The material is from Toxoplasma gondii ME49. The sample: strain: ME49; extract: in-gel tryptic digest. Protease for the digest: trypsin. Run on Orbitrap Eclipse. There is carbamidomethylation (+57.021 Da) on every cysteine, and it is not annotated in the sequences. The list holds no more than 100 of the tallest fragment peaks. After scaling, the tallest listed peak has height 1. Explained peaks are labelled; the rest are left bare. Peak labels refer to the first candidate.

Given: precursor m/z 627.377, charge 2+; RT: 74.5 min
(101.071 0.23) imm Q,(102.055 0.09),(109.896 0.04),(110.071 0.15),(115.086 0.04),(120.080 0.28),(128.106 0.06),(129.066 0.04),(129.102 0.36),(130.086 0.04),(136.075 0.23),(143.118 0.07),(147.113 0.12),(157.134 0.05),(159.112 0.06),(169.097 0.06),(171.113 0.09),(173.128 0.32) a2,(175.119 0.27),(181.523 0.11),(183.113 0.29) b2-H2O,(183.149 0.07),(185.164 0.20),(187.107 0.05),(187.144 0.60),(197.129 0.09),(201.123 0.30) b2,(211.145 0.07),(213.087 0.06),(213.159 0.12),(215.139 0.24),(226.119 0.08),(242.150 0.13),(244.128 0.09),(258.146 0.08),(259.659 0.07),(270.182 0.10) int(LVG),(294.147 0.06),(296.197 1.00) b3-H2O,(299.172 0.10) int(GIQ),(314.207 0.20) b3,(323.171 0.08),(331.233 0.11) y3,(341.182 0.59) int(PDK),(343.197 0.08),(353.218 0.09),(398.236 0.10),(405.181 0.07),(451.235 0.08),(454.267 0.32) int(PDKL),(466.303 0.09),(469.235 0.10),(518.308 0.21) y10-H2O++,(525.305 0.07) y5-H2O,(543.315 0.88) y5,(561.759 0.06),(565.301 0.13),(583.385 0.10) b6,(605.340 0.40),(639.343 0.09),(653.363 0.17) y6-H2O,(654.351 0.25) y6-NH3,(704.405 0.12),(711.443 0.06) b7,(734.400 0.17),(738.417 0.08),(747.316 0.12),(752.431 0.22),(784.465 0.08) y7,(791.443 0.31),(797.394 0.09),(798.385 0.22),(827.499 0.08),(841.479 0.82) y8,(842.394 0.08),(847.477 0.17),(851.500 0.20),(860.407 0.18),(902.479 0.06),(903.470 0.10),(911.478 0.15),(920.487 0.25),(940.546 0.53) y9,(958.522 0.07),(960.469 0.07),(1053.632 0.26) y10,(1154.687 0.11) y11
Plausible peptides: {"VTLVGIQPDKLA": "99%"}
Modifications: none
Calculated mass: 1252.7391 Da
Share of listed intensity explained: 46%
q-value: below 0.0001
Source protein: CDK5 regulatory subunit-associated protein 3 (TGME49_310630, A0A125YLY1)
Measured neutral mass: 1252.739 Da
Order not fixed by the main ion series: P8-D9, K10-A12